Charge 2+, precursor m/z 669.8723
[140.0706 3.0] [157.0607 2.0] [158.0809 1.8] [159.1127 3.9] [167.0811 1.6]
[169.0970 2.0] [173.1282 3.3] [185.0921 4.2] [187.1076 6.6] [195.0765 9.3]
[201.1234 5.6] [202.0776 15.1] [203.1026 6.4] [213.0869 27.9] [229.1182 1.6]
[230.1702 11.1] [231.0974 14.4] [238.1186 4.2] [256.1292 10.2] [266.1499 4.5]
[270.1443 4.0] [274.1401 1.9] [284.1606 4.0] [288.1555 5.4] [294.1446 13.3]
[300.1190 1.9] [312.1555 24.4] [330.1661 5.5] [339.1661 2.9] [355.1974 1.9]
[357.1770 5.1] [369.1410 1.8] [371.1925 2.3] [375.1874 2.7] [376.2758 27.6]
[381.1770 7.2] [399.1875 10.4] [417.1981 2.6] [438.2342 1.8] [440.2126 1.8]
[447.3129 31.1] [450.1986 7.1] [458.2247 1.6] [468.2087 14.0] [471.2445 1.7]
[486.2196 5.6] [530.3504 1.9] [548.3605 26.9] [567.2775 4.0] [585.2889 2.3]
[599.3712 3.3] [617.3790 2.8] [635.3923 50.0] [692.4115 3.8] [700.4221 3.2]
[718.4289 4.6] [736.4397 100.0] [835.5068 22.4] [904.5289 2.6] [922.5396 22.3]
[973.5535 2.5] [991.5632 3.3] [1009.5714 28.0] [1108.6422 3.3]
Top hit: ETVSSVTSTAK(+229.16)
Confidence: secure
Alternative assignments: none
Molecular formula: C53[13C]4H100N13[15N]O22 | Calculated mass: 1337.7241 Da | Share of listed intensity explained: 78% | Bonds covered: 9 of 10 | Neutral mass: 1337.730 Da
Marked peaks:
  736.4397 y5
  635.3923 y4
  447.3129 y2
  1009.5714 y8
  213.0869 b2-H2O
  376.2758 y1
  548.3605 y3
  312.1555 b3-H2O
  835.5068 y6
  922.5396 y7
  231.0974 b2
  230.1702 cleaved tag
  399.1875 b4-H2O
  256.1292 int(VSS-H2O)
  187.1076 int(VS)
  203.1026 a2
  486.2196 b5-H2O
  201.1234 int(TV)
  330.1661 b3
  288.1555 int(TVS)
  718.4289 y5-H2O
  270.1443 int(TVS-H2O)
  159.1127 int(VS-CO)
  1108.6422 y9
  991.5632 y8-H2O
  173.1282 int(TV-CO)
  617.3790 y4-H2O
  375.1874 int(TVSS)
  417.1981 b4
  904.5289 y7-H2O
  585.2889 b6-H2O
  169.0970 int(VS-H2O)
  530.3504 y3-H2O
  274.1401 int(VSS)

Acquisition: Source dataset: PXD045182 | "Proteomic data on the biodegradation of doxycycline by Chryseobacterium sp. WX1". Material from Chryseobacterium sp. P567 was analysed. Sample conditions: strain: WX1; material: cells; time: 24 h; medium: doxycycline degradation medium. Protein digestion was performed with trypsin. Run on Orbitrap Exploris 480, fragmented with HCD.